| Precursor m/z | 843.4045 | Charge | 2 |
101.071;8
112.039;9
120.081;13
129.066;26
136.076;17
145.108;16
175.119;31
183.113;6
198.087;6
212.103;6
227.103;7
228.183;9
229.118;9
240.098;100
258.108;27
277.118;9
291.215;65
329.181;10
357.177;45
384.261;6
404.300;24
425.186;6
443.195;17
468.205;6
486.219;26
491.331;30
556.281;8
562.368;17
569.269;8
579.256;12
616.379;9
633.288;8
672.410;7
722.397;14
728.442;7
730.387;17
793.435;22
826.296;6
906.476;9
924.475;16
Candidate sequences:
- [Acetyl]-SQVEFEMAC[Carbamidomethyl]ASLK[iTRAQ4plex] [0.99]
Modified residues: acetylation on the N-terminus, carbamidomethylation on C9 and an iTRAQ 4-plex tag on K13; Elemental formula: C69[13C]3H116N17[15N]O24S2; Precursor mass error: +1.3 ppm; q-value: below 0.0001; From protein: Diazepam-binding inhibitor-like 5 (Dbil5, O09035); Residues: 2-14; Protein's organism: Mus musculus; Measured neutral mass: 1684.794 Da
Fragment ions: 101.071 Q immonium, 120.081 F immonium, 145.108 cleaved tag, 229.118 VE internal, 240.098 b_2-18, 258.108 b_2, 277.118 EF internal, 291.215 y_1, 329.181 a_3, 357.177 b_3, 404.300 y_2, 468.205 b_4-18, 486.219 b_4, 491.331 y_3, 562.368 y_4, 633.288 b_5, 722.397 y_5, 793.435 y_6, 924.475 y_7

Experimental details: Sample source (organism): Mus musculus. Sample conditions: material: sperm; itraq mix: Cmtm4 knockout and wild type. The enzyme used for digestion was trypsin. Spectrometer: Q Exactive.